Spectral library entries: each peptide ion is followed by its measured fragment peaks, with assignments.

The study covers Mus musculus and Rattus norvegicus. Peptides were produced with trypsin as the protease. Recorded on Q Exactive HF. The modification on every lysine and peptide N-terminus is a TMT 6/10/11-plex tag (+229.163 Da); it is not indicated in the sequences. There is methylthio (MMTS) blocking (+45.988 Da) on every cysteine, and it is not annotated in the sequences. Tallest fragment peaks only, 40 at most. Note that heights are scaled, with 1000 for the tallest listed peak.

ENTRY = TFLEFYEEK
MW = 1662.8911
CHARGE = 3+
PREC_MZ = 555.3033
m/e        INTENSITY  ion
--------------------------------
119.05     92
120.08     828        Imm-F
136.07     1000       Imm-Y
173.15     43
175.16     26
176.16     44
186.15     33
188.16     32
230.17     426        cleaved tag
241.08     32
265.12     61         int. YE-CO
283.14     70         int. FY-CO
287.19     74
293.11     68         int. YE
299.67     15
303.22     126        a1
311.14     31         int. FY
313.21     40
331.22     320        b1
376.27     432        y1
434.26     51
450.29     151        a2
460.27     48         b2-H2O
477.28     15
478.28     449        b2
487.31     73         y2-H2O
505.32     557        y2
563.37     106        a3
591.37     365        b3
616.35     139        y3-H2O
633.36     15
634.36     529        y3
692.41     136        a4
719.41     40
720.41     887        b4
797.42     143        y4
839.48     83         a5
867.48     411        b5
1002.55    16         a6
1030.54    43         b6
END
How sure: 0.99

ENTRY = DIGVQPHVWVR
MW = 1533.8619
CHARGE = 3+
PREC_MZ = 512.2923
m/e        INTENSITY  ion
--------------------------------
110.07     416        Imm-H
116.07     68
120.08     80
136.08     79
158.09     97         y1-NH3
159.09     74         Imm-W
166.06     101
175.12     341        y1
207.12     121        int. PH-CO
209.14     101        int. HV-CO
230.17     462        cleaved tag
235.12     405        int. PH
237.13     80         int. HV
258.16     112        int. VW-CO
273.21     102
286.15     82         int. VW
334.19     63         int. PHV
343.25     89
345.20     550        b1
348.70     86         y5(2+)
376.27     317
397.23     116        y6(2+)
430.28     163        a2
458.28     211        b2
460.26     229        y3
475.34     117
506.62     82         p-NH3(3+)
515.30     1000       b3
530.32     98
557.85     62
559.33     367        y4
586.37     233        a4
614.37     556        b4
622.36     65
622.87     81
631.40     132
696.39     161        y5
714.43     61         a5
742.43     304        b5
793.44     515        y6
END
How sure: 0.99

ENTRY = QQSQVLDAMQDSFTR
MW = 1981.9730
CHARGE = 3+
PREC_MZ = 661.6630
m/e        INTENSITY  ion
--------------------------------
120.08     388        Imm-F
136.07     295
158.09     191        y1-NH3
173.13     179
175.12     453        y1
200.10     67
230.17     729        cleaved tag
231.11     73
233.16     89
288.20     90
301.21     75
317.20     266
358.23     152        b1
375.23     185
376.27     215
400.27     73
400.72     71
480.26     199
486.29     164        b2
497.29     134
504.28     197
510.27     111        y4
546.76     141
573.32     87         b3
580.32     69
590.34     76
608.32     213
617.36     260
625.29     131        y5
701.37     457        b4
723.35     1000
753.35     214        y6
764.43     399
771.40     66
800.44     225        b5
892.49     138
907.43     77
1021.48    140
1070.45    233        y9
1077.56    77
END
How sure: 0.99

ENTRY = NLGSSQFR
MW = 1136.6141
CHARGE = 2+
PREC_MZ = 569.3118
m/e        INTENSITY  ion
--------------------------------
110.07     68
112.09     165        Imm-R-NH3
115.09     59
116.07     144
120.08     670        Imm-F
157.06     88
158.09     320        y1-NH3
175.12     626        y1
186.15     60
188.16     155
190.10     144
216.10     65         int. SQ
230.17     1000       cleaved tag
231.11     67
232.14     60
305.16     224        y2-NH3
316.22     210        a1
344.21     556        b1
376.27     181
429.30     71         a2
457.29     277        b2
494.30     63
514.32     282        b3
548.29     320
548.66     176
559.80     62
560.31     209        p-H2O(2+)
560.80     259        p-NH3(2+)
573.35     83         a4
601.35     269        b4
660.38     65         a5
681.33     166        y6
688.38     211        b5
794.41     195        y7
816.44     373        b6
908.45     197
979.49     312
980.49     498
982.50     360
983.50     501
END
How sure: 0.99

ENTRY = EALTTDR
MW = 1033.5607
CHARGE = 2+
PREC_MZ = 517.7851
m/e        INTENSITY  ion
--------------------------------
110.07     28
112.09     72         Imm-R-NH3
115.09     35
116.07     195
136.07     28
157.11     34         y1-H2O
157.13     31
158.06     39
158.09     226        y1-NH3
173.15     37
175.12     1000       y1
186.15     32
188.16     55
189.09     37         int. TD-CO
201.09     41
204.10     32
217.08     67         int. TD
230.17     740        cleaved tag
256.09     37
273.12     176        y2-NH3
280.72     42
290.14     54         y2
301.24     60
329.24     47
331.22     127        a1
359.21     283        b1
400.76     41
402.25     74         a2
430.25     366        b2
495.77     184
509.28     56
543.33     225        b3
626.37     53         b4-H2O
644.38     120        b4
646.36     60
676.36     138        y6
677.03     42
860.45     425        b6
876.44     129
877.44     236
END
How sure: 0.98

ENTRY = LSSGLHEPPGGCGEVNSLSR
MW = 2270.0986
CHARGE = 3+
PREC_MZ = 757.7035
m/e        INTENSITY  ion
--------------------------------
110.07     667        Imm-H
155.08     62         int. PG
158.09     60         y1-NH3
175.12     151        y1
212.10     68         int. PGG
230.17     362        cleaved tag
304.16     48
315.26     97         a1
331.22     63
343.25     150        b1
359.21     101
398.75     48
412.74     239        b6(2+)
430.28     136        b2
463.27     48
472.29     63
477.26     172        b7(2+)
517.31     176        b3
525.79     173        b8(2+)
546.34     51         a4
547.16     47         int. PGGCGE
556.33     56         b4-H2O
574.34     404        b4
576.31     47         y5
585.38     54
611.27     219        y12(2+)
642.40     69
659.42     250        a5
659.79     1000       y13(2+)
675.38     74         y6
687.42     520        b5
752.03     49
796.48     66         a6
824.48     217        b6
861.44     53         y8
925.53     116        a7
953.52     438        b7
1124.47    110        y11
1221.53    224        y12
1318.58    271        y13
END
How sure: 0.99